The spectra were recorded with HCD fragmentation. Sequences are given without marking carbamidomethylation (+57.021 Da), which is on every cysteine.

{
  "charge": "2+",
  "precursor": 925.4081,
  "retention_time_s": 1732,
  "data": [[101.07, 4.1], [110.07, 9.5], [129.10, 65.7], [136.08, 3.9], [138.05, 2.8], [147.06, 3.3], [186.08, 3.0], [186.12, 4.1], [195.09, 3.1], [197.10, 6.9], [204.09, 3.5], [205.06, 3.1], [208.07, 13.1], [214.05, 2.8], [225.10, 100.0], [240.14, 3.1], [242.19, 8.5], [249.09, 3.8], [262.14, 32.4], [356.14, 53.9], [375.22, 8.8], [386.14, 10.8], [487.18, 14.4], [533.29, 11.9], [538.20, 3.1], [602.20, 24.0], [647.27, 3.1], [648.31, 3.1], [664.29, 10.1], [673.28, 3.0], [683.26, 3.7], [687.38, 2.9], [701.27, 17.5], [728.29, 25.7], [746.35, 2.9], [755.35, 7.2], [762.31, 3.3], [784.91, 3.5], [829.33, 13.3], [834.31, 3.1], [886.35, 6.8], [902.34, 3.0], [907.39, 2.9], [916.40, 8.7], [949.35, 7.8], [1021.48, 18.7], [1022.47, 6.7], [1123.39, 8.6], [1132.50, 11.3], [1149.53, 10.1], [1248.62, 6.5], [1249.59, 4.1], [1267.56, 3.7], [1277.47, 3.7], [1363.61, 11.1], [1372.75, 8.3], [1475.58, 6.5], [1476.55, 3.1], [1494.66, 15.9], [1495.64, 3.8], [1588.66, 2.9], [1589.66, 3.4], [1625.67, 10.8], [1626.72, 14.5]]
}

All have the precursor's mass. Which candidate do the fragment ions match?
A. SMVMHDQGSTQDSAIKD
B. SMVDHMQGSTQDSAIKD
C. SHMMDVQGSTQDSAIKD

Answer: C

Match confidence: 99%
Peak annotations: 101.07 is Imm-Q | 110.07 is Imm-H | 197.10 is a2 | 225.10 is b2 | 242.19 is int. IK | 262.14 is y2 | 356.14 is b3 | 375.22 is y3 | 487.18 is b4 | 533.29 is y5 | 602.20 is b5 | 648.31 is y6 | 683.26 is b6-H2O | 701.27 is b6 | 829.33 is b7 | 886.35 is b8 | 916.40 is precursor-H2O++ | 1021.48 is y10 | 1132.50 is y11-NH3 | 1149.53 is y11 | 1248.62 is y12 | 1363.61 is y13 | 1475.58 is b14 | 1494.66 is y14 | 1588.66 is b15 | 1589.66 is b15 isotope